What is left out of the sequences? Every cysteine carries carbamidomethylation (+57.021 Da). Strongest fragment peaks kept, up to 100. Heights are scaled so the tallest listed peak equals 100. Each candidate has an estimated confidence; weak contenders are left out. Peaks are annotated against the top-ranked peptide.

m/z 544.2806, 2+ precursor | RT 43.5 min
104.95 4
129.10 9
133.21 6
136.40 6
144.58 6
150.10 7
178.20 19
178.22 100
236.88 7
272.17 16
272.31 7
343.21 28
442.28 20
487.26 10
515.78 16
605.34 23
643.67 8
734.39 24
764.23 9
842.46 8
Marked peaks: 272.17: y2, 343.21: y3, 442.28: y4, 605.34: y5, 734.39: y6
Ranking:
1. [Gln->pyro-Glu]-QK[GG]EYVAPR, probability 0.99
Elemental formula: C48H74N14O15; Share of listed intensity explained: 33%; Cleavages seen: 5 of 7; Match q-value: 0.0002; From protein: Importin-8 (IPO8, O15397); Position in protein: 314-321; Organism: Homo sapiens; Observed mass: 1086.547 Da; Order not fixed by the main ion series: Q1-K2, P7-R8

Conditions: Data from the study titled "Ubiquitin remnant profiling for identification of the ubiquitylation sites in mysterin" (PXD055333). Sample organism: Homo sapiens. Sample conditions: strain: HEK293T; material: cells; genotype: mysterin RING finger and RZ finger mutant (H4014N/H4509A) overexpression; extract: K-ε-GG ubiquitin remnant peptide enrichment. The proteins had been digested by trypsin. Setup: Orbitrap Fusion Lumos, HCD.